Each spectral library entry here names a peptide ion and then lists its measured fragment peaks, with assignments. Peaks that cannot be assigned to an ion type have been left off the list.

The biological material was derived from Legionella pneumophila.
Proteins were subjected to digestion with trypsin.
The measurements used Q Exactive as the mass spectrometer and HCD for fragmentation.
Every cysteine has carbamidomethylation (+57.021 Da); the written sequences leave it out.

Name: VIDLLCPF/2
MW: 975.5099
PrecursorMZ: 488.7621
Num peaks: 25
120.081 6 immonium F
133.043 18 immonium C(cam)
166.086 5 y1+
185.165 28 a2+
199.180 1 internal LL-CO
201.123 4 internal ID-CO
213.160 11 b2+
227.175 3 internal LL
229.118 16 internal ID
230.096 1 internal CP-CO
246.127 1 internal LC-CO
258.091 3 internal CP
263.139 100 y2+
274.122 6 internal LC
328.186 29 b3+
342.202 25 internal IDL
387.206 3 internal LLC
405.159 6 y3-H2O+
413.275 9 a4+
423.169 11 y3+
441.271 21 b4+
455.286 4 internal IDLL
502.233 5 internal DLLC
526.360 3 a5+
554.355 5 b5+
Posterior probability: 0.99

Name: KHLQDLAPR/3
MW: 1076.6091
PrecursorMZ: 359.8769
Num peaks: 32
101.071 10 immonium Q
110.072 14 immonium H
136.589 6 y2++
158.092 4 y1-NH3+
169.097 8 internal AP
175.119 53 y1+
190.126 7 b3++
201.123 9 internal DL-CO
229.118 4 internal DL
245.642 5 b4-NH3++
249.134 23 b2-NH3+
251.150 9 internal HL
254.161 4 y2-H2O+
255.145 20 y2-NH3+
266.161 12 b2+
272.171 100 y2+
303.155 11 b5-NH3++
311.669 11 b5++
326.182 6 y3-NH3+
343.209 85 y3+
362.218 7 b3-NH3+
379.245 11 b3+
456.293 36 y4+
490.277 4 b4-NH3+
494.236 9 internal HLQD
507.304 4 b4+
571.319 28 y5+
604.320 5 b5-H2O+
605.303 25 b5-NH3+
622.330 18 b5+
682.350 4 y6-NH3+
718.387 5 b6-NH3+
Posterior probability: 0.99

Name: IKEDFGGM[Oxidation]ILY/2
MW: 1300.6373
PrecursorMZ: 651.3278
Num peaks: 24
120.081 25 immonium F
136.076 33 immonium Y
182.082 67 y1+
199.181 12 internal IL-CO
227.176 11 internal IL
242.187 11 b2+
262.086 10 internal GGM[Oxidation]
295.166 42 y2+
371.230 5 b3+
375.170 8 internal GGM[Oxidation]I
438.701 4 b8-H2O++
447.706 29 b8++
486.257 7 b4+
633.326 7 b5+
747.369 20 b7+
830.406 25 b8-CH4SO+
876.396 9 b8-H2O+
894.405 100 b8+
943.491 29 b9-CH4SO+
979.493 20 a9+
989.478 6 b9-H2O+
1007.489 85 b9+
1056.577 8 b10-CH4SO+
1120.573 9 b10+
Posterior probability: 0.98